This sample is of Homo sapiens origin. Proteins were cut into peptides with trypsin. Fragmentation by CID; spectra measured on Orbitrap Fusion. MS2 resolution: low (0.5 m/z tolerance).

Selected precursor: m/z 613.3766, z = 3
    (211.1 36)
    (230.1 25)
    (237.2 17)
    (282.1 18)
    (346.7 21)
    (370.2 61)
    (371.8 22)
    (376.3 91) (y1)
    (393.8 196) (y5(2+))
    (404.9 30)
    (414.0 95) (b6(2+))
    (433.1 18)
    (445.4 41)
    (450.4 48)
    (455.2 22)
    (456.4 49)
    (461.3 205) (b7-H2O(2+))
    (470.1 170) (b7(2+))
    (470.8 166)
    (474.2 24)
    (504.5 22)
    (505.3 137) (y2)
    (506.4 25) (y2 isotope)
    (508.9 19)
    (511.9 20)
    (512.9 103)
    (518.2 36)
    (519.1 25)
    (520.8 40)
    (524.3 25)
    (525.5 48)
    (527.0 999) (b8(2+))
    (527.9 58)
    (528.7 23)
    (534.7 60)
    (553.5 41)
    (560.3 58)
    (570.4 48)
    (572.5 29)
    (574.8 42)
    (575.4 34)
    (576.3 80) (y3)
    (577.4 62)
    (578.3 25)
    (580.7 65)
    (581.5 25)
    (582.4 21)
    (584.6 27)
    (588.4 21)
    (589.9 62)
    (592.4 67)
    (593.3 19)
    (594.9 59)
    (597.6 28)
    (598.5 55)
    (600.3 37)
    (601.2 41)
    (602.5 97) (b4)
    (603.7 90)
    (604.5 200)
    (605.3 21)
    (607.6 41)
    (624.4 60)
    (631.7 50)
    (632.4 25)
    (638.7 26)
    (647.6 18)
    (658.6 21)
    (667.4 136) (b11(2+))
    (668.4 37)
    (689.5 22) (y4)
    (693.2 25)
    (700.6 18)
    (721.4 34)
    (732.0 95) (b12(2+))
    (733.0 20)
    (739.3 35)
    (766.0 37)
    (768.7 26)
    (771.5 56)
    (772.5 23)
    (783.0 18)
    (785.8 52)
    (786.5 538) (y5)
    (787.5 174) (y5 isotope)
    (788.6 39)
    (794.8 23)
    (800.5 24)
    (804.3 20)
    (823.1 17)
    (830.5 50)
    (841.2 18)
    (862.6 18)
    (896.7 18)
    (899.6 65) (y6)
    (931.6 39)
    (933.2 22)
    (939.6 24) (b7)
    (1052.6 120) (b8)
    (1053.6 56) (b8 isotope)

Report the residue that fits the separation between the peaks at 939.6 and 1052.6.
It works out to 113.0, which fits leucine or isoleucine (L/I) (residue mass 113.1).

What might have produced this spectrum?
[+229.1629]-SLTAHSLLPLAEK[+229.1629]
Estimated probability: 99%
Not ruled out: n/a

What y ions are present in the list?
y1, y2, y3, y4, y5 and y6.

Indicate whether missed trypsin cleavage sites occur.
No, none.

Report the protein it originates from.
Ras GTPase-activating-like protein IQGAP3 (IQGAP3, Q86VI3), residues 1424 to 1436.